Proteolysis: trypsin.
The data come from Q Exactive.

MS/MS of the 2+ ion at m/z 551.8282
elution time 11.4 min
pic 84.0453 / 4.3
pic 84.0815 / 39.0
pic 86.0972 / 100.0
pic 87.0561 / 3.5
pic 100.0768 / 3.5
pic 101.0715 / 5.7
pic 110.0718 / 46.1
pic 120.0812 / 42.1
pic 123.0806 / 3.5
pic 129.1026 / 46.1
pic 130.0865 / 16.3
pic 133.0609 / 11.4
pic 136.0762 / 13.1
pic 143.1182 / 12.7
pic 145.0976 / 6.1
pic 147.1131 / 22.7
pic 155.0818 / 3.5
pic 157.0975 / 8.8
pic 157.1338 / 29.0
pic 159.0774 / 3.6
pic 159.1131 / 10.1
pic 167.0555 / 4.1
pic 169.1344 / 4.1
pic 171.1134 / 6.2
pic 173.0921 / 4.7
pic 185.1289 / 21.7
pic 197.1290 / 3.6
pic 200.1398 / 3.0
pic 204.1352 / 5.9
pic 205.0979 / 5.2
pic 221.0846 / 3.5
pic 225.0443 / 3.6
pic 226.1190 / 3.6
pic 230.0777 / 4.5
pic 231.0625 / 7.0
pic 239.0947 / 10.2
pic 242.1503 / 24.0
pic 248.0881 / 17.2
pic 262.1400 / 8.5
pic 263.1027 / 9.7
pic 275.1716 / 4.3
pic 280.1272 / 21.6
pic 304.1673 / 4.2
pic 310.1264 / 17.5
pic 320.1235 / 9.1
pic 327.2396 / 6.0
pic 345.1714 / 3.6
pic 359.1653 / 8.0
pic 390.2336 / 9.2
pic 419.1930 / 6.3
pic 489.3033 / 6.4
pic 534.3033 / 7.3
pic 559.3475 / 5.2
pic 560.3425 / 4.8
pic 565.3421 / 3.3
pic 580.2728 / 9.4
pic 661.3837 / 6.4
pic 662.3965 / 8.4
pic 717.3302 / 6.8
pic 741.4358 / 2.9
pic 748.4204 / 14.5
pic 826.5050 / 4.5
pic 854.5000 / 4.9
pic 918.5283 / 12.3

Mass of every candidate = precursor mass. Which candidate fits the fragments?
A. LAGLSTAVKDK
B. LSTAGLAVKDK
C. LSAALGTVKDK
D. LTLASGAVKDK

A, that is, LAGLSTAVKDK.

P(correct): 99%
Labelled peaks: 84.0815: immonium K-NH3; 86.0972: immonium L/I; 129.1026: y(1)-H2O; 130.0865: y(1)-NH3; 147.1131: y(1); 157.1338: a(2); 185.1289: b(2); 242.1503: b(3); 262.1400: y(2); 390.2336: y(3); 489.3033: y(4); 560.3425: y(5); 661.3837: y(6); 748.4204: y(7); 918.5283: y(9)